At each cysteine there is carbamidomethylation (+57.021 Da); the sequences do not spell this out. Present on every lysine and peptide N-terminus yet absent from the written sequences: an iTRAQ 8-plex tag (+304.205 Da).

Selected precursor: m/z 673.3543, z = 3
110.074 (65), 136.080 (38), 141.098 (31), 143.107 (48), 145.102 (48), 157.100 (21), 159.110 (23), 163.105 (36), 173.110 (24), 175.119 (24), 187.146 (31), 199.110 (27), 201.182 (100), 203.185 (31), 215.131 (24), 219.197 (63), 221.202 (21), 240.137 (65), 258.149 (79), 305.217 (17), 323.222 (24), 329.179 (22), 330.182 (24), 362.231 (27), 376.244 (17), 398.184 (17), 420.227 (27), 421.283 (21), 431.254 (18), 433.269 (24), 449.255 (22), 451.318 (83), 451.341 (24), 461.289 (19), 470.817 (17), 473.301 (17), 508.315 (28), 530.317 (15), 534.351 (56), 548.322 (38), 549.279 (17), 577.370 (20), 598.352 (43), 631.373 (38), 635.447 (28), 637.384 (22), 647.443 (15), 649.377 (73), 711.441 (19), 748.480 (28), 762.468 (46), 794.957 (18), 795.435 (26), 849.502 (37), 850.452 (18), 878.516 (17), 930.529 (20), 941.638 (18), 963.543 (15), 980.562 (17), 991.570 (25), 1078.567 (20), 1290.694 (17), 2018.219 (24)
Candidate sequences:
  GSVTISNDGATIM[Oxidation]K, near certain
Molecular formula: C71[13C]14H148N22[15N]2O29S | Mass error: -27.9 ppm | Explained intensity: 37% | Backbone bonds with an ion: 11 of 13 | Order not fixed by the main ion series: G9-T11
Fragment annotation:
110.074 65 ?
136.080 38 ?
141.098 31 ?
143.107 48 ?
145.102 48 ?
157.100 21 ?
159.110 23 ?
163.105 36 ?
173.110 24 ?
175.119 24 ?
187.146 31 ?
199.110 27 ?
201.182 100 ?
203.185 31 ?
215.131 24 ?
219.197 63 ?
221.202 21 ?
240.137 65 ?
258.149 79 ?
305.217 17 whole tag
323.222 24 ?
329.179 22 ?
330.182 24 ?
362.231 27 b1
376.244 17 ?
398.184 17 ?
420.227 27 ?
421.283 21 a2
431.254 18 b2-H2O
433.269 24 y5-H2O++
449.255 22 b2
451.318 83 y1
451.341 24 ?
461.289 19 ?
470.817 17 ?
473.301 17 ?
508.315 28 ?
530.317 15 b3-H2O
534.351 56 y2-CH4SO
548.322 38 b3
549.279 17 ?
577.370 20 ?
598.352 43 y2
631.373 38 b4-H2O
635.447 28 ?
637.384 22 ?
647.443 15 y3-CH4SO
649.377 73 b4
711.441 19 y3
748.480 28 y4-CH4SO
762.468 46 b5
794.957 18 ?
795.435 26 y4-NH3
849.502 37 b6
850.452 18 ?
878.516 17 ?
930.529 20 ?
941.638 18 ?
963.543 15 b7
980.562 17 ?
991.570 25 y7-CH4SO
1078.567 20 b8
1290.694 17 b11-NH3
2018.219 24 ?

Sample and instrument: The sample was obtained from Arachis hypogaea. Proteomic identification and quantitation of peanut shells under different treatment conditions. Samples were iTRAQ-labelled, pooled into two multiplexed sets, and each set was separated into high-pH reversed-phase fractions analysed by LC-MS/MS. Conditions of this sample: run type: fraction series; material: shell; extract: high-pH reversed-phase peptide fraction; itraq channels: mixed treatment conditions. The peptides come from proteins digested with trypsin. MS/MS acquired on TripleTOF 5600.